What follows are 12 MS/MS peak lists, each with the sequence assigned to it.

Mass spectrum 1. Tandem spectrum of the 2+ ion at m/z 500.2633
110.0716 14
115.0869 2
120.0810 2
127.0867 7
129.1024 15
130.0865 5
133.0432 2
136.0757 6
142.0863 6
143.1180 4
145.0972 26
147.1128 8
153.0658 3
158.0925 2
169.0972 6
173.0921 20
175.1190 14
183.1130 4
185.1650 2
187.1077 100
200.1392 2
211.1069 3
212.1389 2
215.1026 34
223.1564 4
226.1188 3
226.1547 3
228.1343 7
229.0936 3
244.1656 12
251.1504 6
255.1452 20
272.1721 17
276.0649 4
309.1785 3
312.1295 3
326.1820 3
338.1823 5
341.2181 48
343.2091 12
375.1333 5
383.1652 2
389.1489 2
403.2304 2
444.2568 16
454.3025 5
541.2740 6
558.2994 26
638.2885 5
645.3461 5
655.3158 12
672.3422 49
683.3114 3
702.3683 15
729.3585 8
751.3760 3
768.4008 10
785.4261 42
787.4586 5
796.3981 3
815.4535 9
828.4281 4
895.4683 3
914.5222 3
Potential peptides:
1) DVLNNTAPR (prob. 99%)
Modifications: none; Share of listed intensity explained: 62%; Cleavages seen: 7 of 8
Peak annotations: 175.1190 y1 | 272.1721 y2 | 343.2091 y3 | 444.2568 y4 | 558.2994 y5 | 672.3422 y6 | 785.4261 y7 | 215.1026 b2 | 158.0925 y1-NH3 | 255.1452 y2-NH3 | 326.1820 y3-NH3 | 541.2740 y5-NH3 | 655.3158 y6-NH3 | 768.4008 y7-NH3 | 187.1077 a2 | 145.0972 internal-TA-CO | 169.0972 internal-AP | 173.0921 internal-TA | 200.1392 internal-LN-CO | 228.1343 internal-LN | 229.0936 internal-NN

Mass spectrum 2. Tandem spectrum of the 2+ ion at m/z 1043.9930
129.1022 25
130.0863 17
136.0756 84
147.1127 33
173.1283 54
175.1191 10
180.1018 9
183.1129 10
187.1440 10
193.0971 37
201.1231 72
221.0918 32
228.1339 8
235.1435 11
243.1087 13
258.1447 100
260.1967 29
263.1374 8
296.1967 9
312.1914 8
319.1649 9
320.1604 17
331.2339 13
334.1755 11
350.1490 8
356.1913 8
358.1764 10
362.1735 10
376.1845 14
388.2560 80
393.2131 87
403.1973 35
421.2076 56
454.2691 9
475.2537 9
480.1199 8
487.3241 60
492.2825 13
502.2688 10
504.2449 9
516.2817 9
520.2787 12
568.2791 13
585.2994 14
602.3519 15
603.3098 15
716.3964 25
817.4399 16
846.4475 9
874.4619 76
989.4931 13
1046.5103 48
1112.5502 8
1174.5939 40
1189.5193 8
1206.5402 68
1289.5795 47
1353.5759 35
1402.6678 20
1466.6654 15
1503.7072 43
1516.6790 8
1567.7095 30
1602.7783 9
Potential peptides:
1) SLGYVTLM[Oxidation]C[Carbamidomethyl]GDGTNDVGALK (prob. 99%)
Modifications: oxidation on M8 and carbamidomethylation on C9; Share of listed intensity explained: 86%; Cleavages seen: 18 of 19
Peak annotations: 147.1127 y1 | 260.1967 y2 | 331.2339 y3 | 388.2560 y4 | 487.3241 y5 | 602.3519 y6 | 716.3964 y7 | 817.4399 y8 | 874.4619 y9 | 989.4931 y10 | 1046.5103 y11 | 1206.5402 y12 | 1353.5759 y13 | 1466.6654 y14 | 1567.7095 y15 | 201.1231 b2 | 258.1447 b3 | 421.2076 b4 | 520.2787 b5 | 129.1022 y1-H2O | 130.0863 y1-NH3 | 1189.5193 y12-NH3 | 1289.5795 y13-CH4SO | 1402.6678 y14-CH4SO | 1503.7072 y15-CH4SO | 1602.7783 y16-CH4SO | 183.1129 b2-H2O | 403.1973 b4-H2O | 502.2688 b5-H2O | 603.3098 b6-H2O | 173.1283 a2 | 393.2131 a4 | 492.2825 a5 | 193.0971 internal-GY-CO | 221.0918 internal-GY | 228.1339 internal-VGA | 235.1435 internal-YV-CO | 263.1374 internal-YV | 320.1604 internal-GYV | 334.1755 internal-LGY | 362.1735 internal-TLM[Oxidation] | 480.1199 internal-M[Oxidation]C[Carbamidomethyl]GD | 136.0756 imm(Y)

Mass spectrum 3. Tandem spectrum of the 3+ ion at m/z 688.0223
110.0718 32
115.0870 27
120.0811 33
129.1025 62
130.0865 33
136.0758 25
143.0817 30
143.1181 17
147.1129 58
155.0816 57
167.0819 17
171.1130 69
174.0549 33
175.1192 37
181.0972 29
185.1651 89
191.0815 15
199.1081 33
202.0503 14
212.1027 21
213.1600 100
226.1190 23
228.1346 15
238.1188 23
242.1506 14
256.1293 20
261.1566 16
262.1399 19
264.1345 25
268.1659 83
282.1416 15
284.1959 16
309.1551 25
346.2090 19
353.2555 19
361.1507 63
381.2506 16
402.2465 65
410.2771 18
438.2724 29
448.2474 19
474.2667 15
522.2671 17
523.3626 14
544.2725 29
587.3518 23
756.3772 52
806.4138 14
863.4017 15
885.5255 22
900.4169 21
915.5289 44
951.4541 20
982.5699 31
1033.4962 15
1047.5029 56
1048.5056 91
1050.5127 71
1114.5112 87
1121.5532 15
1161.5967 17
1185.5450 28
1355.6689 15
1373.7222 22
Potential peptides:
1) AGPTPGLLGIAPNM[Oxidation]PHNFNK (prob. 90%)
Modifications: oxidation on M14; Share of listed intensity explained: 27%; Cleavages seen: 8 of 19
Peak annotations: 147.1129 y1 | 261.1566 y2 | 522.2671 y4 | 756.3772 y6 | 1114.5112 y9 | 1185.5450 y10 | 1355.6689 y12 | 226.1190 b3 | 129.1025 y1-H2O | 130.0865 y1-NH3 | 1050.5127 y9-CH4SO | 1121.5532 y10-CH4SO | 309.1551 b4-H2O | 110.0718 imm(H) | 120.0811 imm(F)

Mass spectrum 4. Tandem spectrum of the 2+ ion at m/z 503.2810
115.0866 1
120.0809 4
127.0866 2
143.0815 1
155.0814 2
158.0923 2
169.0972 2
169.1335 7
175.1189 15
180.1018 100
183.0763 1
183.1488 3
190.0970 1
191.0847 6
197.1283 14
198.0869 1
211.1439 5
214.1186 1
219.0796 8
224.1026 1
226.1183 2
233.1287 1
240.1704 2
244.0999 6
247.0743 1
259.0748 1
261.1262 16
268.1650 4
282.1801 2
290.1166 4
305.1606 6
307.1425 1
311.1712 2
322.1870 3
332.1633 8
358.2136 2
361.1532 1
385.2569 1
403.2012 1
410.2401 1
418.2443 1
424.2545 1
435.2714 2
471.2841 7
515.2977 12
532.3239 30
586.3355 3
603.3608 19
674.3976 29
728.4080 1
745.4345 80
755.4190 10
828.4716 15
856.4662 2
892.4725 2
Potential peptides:
1) LM[Oxidation]AAAPLFR (prob. 99%)
Modifications: oxidation on M2; Share of listed intensity explained: 69%; Cleavages seen: 8 of 8
Peak annotations: 175.1189 y1 | 322.1870 y2 | 435.2714 y3 | 532.3239 y4 | 603.3608 y5 | 674.3976 y6 | 745.4345 y7 | 892.4725 y8 | 261.1262 b2 | 332.1633 b3 | 403.2012 b4 | 158.0923 y1-NH3 | 305.1606 y2-NH3 | 418.2443 y3-NH3 | 515.2977 y4-NH3 | 586.3355 y5-NH3 | 728.4080 y7-NH3 | 828.4716 y8-CH4SO | 197.1283 b2-CH4SO | 268.1650 b3-CH4SO | 410.2401 b5-CH4SO | 233.1287 a2 | 471.2841 parent-CH4SO++ | 115.0866 internal-AA-CO | 143.0815 internal-AA | 169.0972 internal-AP | 183.1488 internal-PL-CO | 191.0847 internal-M[Oxidation]A-CO | 211.1439 internal-PL | 214.1186 internal-AAA | 219.0796 internal-M[Oxidation]A | 282.1801 internal-APL | 290.1166 internal-M[Oxidation]AA | 311.1712 internal-AAAP | 358.2136 internal-PLF | 361.1532 internal-M[Oxidation]AAA | 120.0809 imm(F)

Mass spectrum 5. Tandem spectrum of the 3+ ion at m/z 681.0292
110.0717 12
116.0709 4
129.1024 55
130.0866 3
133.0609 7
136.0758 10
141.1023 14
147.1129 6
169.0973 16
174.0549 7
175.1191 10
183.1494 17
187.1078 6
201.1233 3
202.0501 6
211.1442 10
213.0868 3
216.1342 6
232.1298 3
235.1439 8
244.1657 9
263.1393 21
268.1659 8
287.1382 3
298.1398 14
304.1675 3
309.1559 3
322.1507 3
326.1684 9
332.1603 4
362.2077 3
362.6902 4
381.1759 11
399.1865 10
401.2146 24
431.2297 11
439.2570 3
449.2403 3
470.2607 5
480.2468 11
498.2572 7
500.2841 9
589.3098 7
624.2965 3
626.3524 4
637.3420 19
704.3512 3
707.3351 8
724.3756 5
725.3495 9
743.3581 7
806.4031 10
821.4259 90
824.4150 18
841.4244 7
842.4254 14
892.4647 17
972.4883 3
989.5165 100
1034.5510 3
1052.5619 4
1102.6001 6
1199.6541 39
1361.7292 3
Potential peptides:
1) ESKPAETVPLPAPSHVPER (prob. 99%)
Modifications: none; Share of listed intensity explained: 68%; Cleavages seen: 11 of 18
Peak annotations: 175.1191 y1 | 401.2146 y3 | 500.2841 y4 | 637.3420 y5 | 724.3756 y6 | 362.6902 y6++ | 821.4259 y7 | 892.4647 y8 | 989.5165 y9 | 1102.6001 y10 | 1199.6541 y11 | 743.3581 b7 | 842.4254 b8 | 1052.5619 b10 | 287.1382 y2-NH3 | 972.4883 y9-NH3 | 624.2965 b6-H2O | 725.3495 b7-H2O | 824.4150 b8-H2O | 1034.5510 b10-H2O | 141.1023 internal-PA-CO | 169.0973 internal-PA | 183.1494 internal-PL-CO | 201.1233 internal-TV | 211.1442 internal-PL | 216.1342 internal-SK | 298.1398 internal-PAE | 322.1507 internal-PSH | 326.1684 internal-VPE | 399.1865 internal-PAET | 498.2572 internal-PAETV | 589.3098 internal-PAPSHV | 110.0717 imm(H)

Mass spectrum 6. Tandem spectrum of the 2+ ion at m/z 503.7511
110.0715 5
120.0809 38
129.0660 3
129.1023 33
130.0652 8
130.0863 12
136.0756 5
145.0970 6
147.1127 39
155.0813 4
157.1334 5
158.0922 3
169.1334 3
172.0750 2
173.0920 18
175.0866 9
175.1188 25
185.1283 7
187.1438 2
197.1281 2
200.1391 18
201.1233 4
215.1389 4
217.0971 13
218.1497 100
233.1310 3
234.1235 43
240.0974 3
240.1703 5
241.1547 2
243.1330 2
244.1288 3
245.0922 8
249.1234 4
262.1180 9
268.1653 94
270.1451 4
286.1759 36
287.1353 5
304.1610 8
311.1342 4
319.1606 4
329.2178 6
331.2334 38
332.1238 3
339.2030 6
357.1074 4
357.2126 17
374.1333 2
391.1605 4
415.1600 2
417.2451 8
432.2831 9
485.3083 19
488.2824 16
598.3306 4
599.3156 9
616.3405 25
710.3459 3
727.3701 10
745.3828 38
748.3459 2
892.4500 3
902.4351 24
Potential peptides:
1) NFEQAIER (prob. 99%)
Modifications: none; Share of listed intensity explained: 30%; Cleavages seen: 7 of 7
Peak annotations: 175.1188 y1 | 304.1610 y2 | 417.2451 y3 | 488.2824 y4 | 616.3405 y5 | 745.3828 y6 | 892.4500 y7 | 262.1180 b2 | 391.1605 b3 | 158.0922 y1-NH3 | 287.1353 y2-NH3 | 598.3306 y5-H2O | 599.3156 y5-NH3 | 727.3701 y6-H2O | 245.0922 b2-NH3 | 374.1333 b3-NH3 | 234.1235 a2 | 120.0809 imm(F)

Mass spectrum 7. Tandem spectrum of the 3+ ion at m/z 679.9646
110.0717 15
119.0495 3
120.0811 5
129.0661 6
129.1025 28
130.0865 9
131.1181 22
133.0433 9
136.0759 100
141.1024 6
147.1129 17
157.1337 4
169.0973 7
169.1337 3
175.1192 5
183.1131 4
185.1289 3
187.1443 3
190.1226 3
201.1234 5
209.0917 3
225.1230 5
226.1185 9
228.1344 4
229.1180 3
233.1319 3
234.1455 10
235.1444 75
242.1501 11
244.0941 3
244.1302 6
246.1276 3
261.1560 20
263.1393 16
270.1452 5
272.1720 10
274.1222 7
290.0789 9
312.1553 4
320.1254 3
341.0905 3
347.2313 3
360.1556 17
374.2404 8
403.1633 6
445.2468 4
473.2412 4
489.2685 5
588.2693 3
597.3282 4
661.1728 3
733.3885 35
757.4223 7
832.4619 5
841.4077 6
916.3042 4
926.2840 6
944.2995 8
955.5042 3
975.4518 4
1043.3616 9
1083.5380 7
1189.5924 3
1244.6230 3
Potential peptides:
1) YVEC[Carbamidomethyl]C[Carbamidomethyl]NDQHVPFDINK (prob. 90%)
Modifications: carbamidomethylation on C4 and carbamidomethylation on C5; Share of listed intensity explained: 64%; Cleavages seen: 7 of 15
Peak annotations: 147.1129 y1 | 261.1560 y2 | 374.2404 y3 | 489.2685 y4 | 733.3885 y6 | 832.4619 y7 | 263.1393 b2 | 129.1025 y1-H2O | 130.0865 y1-NH3 | 244.1302 y2-NH3 | 235.1444 a2 | 201.1234 internal-VE-CO | 228.1344 internal-IN | 229.1180 internal-VE | 244.0941 internal-DQ | 290.0789 internal-EC[Carbamidomethyl] | 360.1556 internal-PFD | 473.2412 internal-PFDI | 110.0717 imm(H) | 120.0811 imm(F) | 133.0433 imm(C(cam)) | 136.0759 imm(Y)

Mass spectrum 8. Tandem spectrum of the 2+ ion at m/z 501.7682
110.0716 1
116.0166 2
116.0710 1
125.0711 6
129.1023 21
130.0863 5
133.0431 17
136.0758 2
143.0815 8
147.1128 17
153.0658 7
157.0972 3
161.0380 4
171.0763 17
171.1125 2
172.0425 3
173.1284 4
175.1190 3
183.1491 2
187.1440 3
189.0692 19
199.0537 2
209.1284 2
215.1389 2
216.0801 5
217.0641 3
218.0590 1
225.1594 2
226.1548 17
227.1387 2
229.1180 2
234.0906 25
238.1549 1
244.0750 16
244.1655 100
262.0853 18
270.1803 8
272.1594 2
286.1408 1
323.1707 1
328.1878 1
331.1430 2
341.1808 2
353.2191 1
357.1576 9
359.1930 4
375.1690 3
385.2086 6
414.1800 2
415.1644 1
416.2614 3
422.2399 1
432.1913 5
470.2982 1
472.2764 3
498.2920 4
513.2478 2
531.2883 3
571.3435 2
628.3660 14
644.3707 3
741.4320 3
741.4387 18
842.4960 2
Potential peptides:
1) C[Carbamidomethyl]TLGVLDPK (prob. 99%)
Modifications: carbamidomethylation on C1; Share of listed intensity explained: 69%; Cleavages seen: 8 of 8
Peak annotations: 147.1128 y1 | 244.1655 y2 | 359.1930 y3 | 472.2764 y4 | 571.3435 y5 | 628.3660 y6 | 842.4960 y8 | 262.0853 b2 | 375.1690 b3 | 432.1913 b4 | 129.1023 y1-H2O | 130.0863 y1-NH3 | 226.1548 y2-H2O | 227.1387 y2-NH3 | 341.1808 y3-H2O | 244.0750 b2-H2O | 357.1576 b3-H2O | 414.1800 b4-H2O | 513.2478 b5-H2O | 133.0431 a1 | 234.0906 a2 | 157.0972 internal-GV | 171.1125 internal-LG | 187.1440 internal-TL-CO | 215.1389 internal-TL | 229.1180 internal-LD | 270.1803 internal-LGV | 272.1594 internal-TLG | 328.1878 internal-VLD | 385.2086 internal-GVLD

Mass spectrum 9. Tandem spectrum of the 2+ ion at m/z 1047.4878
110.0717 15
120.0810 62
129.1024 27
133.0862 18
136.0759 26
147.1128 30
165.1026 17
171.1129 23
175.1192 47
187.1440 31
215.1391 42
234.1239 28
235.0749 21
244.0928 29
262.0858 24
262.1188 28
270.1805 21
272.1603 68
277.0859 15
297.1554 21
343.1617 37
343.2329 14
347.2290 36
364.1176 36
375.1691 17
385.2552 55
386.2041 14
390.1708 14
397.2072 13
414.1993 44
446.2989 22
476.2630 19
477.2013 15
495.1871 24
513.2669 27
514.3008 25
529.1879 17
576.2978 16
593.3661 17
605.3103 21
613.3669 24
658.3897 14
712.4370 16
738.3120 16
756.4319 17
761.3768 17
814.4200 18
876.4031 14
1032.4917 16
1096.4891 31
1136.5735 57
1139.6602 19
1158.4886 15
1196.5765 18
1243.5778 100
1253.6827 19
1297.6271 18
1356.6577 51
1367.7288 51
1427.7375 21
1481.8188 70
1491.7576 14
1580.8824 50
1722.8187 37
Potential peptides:
1) NFSM[Oxidation]ELIGGEEDYFVTVK (prob. 90%)
Modifications: oxidation on M4; Share of listed intensity explained: 31%; Cleavages seen: 8 of 17
Peak annotations: 147.1128 y1 | 347.2290 y3 | 446.2989 y4 | 593.3661 y5 | 756.4319 y6 | 1243.5778 y11 | 1356.6577 y12 | 262.1188 b2 | 738.3120 b6 | 129.1024 y1-H2O | 234.1239 a2 | 244.0928 internal-GGE | 364.1176 internal-SM[Oxidation]E | 390.1708 internal-M[Oxidation]EL | 477.2013 internal-SM[Oxidation]EL | 120.0810 imm(F) | 136.0759 imm(Y)

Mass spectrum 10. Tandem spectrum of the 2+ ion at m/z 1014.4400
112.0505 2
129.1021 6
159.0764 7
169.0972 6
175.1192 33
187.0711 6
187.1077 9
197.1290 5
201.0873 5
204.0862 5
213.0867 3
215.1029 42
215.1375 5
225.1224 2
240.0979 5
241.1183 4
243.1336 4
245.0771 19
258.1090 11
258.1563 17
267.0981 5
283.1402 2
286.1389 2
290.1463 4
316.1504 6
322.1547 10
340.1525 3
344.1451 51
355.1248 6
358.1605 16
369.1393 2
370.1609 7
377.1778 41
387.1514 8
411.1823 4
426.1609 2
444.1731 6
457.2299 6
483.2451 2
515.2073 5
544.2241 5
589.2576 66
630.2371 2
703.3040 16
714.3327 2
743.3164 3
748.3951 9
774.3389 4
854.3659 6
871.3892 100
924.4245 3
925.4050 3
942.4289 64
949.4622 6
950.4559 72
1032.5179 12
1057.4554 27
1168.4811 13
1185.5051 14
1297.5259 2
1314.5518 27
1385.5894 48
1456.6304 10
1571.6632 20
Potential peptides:
1) VDELDAAEQDAPANPDSDR (prob. 99%)
Modifications: none; Share of listed intensity explained: 79%; Cleavages seen: 16 of 18
Peak annotations: 175.1192 y1 | 290.1463 y2 | 377.1778 y3 | 589.2576 y5 | 703.3040 y6 | 774.3389 y7 | 871.3892 y8 | 942.4289 y9 | 1057.4554 y10 | 1185.5051 y11 | 1314.5518 y12 | 1385.5894 y13 | 1456.6304 y14 | 1571.6632 y15 | 215.1029 b2 | 344.1451 b3 | 457.2299 b4 | 714.3327 b7 | 854.3659 y8-NH3 | 924.4245 y9-H2O | 925.4050 y9-NH3 | 1168.4811 y11-NH3 | 1297.5259 y12-NH3 | 187.1077 a2 | 316.1504 a3 | 159.0764 internal-DA-CO | 169.0972 internal-AP | 187.0711 internal-DA | 201.0873 internal-AE | 213.0867 internal-PD | 215.1375 internal-EL-CO | 225.1224 internal-EL-H2O | 240.0979 internal-EQ-H2O | 243.1336 internal-EL | 245.0771 internal-DE | 258.1090 internal-EQ | 283.1402 internal-PAN | 340.1525 internal-DEL-H2O | 358.1605 internal-DEL | 387.1514 internal-DAAE | 444.1731 internal-AEQD

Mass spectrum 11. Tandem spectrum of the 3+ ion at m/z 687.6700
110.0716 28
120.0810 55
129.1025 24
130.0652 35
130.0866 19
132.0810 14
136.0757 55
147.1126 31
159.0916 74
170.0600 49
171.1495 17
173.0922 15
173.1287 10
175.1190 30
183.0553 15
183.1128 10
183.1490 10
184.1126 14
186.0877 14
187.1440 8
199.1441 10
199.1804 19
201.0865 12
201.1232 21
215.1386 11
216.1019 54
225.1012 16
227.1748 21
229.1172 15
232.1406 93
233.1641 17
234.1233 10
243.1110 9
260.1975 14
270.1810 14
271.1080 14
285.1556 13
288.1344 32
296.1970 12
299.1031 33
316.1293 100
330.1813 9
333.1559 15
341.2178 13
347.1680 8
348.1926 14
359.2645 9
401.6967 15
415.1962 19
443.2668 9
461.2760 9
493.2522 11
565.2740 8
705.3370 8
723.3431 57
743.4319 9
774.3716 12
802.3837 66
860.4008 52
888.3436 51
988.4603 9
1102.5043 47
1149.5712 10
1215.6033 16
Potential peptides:
1) WEVVANFLNQHGTFADGR (prob. 99%)
Modifications: none; Share of listed intensity explained: 50%; Cleavages seen: 11 of 17; Source protein: DnaJ homolog subfamily C member 2 (LOC118265710, A0A9R0EHT4); Protein's organism: Spodoptera frugiperda
Peak annotations: 175.1190 y1 | 232.1406 y2 | 347.1680 y3 | 565.2740 y5 | 723.3431 y7 | 860.4008 y8 | 988.4603 y9 | 1102.5043 y10 | 774.3716 y14++ | 316.1293 b2 | 415.1962 b3 | 705.3370 y7-H2O | 288.1344 a2 | 171.1495 internal-VV-CO | 186.0877 internal-AN | 199.1441 internal-VV | 201.1232 internal-EV-CO | 229.1172 internal-EV | 243.1110 internal-NQ | 270.1810 internal-VVA | 285.1556 internal-VAN | 333.1559 internal-ANF | 493.2522 internal-LNQH | 110.0716 imm(H) | 120.0810 imm(F) | 159.0916 imm(W)

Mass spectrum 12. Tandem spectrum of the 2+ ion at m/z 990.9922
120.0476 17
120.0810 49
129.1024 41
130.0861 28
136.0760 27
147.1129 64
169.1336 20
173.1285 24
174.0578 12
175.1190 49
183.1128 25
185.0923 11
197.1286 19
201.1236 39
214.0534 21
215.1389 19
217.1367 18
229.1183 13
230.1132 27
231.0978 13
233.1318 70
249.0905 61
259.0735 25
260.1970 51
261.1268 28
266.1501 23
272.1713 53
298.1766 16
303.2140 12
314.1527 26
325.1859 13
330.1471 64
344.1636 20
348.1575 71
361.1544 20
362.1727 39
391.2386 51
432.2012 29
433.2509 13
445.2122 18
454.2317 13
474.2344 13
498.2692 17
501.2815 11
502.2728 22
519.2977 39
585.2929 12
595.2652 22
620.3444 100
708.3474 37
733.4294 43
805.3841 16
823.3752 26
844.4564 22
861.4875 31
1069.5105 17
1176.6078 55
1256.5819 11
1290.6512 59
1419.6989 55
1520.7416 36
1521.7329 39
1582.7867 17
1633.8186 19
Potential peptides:
1) VTM[Oxidation]ITENWEQLTQMLK (prob. 99%)
Modifications: oxidation on M3; Share of listed intensity explained: 66%; Cleavages seen: 13 of 15
Peak annotations: 147.1129 y1 | 260.1970 y2 | 391.2386 y3 | 519.2977 y4 | 620.3444 y5 | 733.4294 y6 | 861.4875 y7 | 1176.6078 y9 | 1290.6512 y10 | 1419.6989 y11 | 1520.7416 y12 | 1633.8186 y13 | 201.1236 b2 | 348.1575 b3 | 805.3841 b7 | 129.1024 y1-H2O | 130.0861 y1-NH3 | 502.2728 y4-NH3 | 844.4564 y7-NH3 | 183.1128 b2-H2O | 330.1471 b3-H2O | 173.1285 a2 | 197.1286 internal-IT-H2O | 215.1389 internal-IT | 230.1132 internal-TQ | 231.0978 internal-TE | 233.1318 internal-M[Oxidation]I-CO | 249.0905 internal-TM[Oxidation] | 261.1268 internal-M[Oxidation]I | 344.1636 internal-TM[Oxidation]I-H2O | 361.1544 internal-TQM | 362.1727 internal-TM[Oxidation]I | 1521.7329 y12 13C

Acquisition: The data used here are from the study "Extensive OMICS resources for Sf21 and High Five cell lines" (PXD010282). Species in the dataset: Spodoptera frugiperda and Trichoplusia ni. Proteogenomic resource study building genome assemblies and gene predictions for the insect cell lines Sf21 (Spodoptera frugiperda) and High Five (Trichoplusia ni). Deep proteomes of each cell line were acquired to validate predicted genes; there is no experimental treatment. Digestion of the proteins employed trypsin. Multiply charged fragments may be listed at their singly charged m/z, since the data were charge-deconvoluted.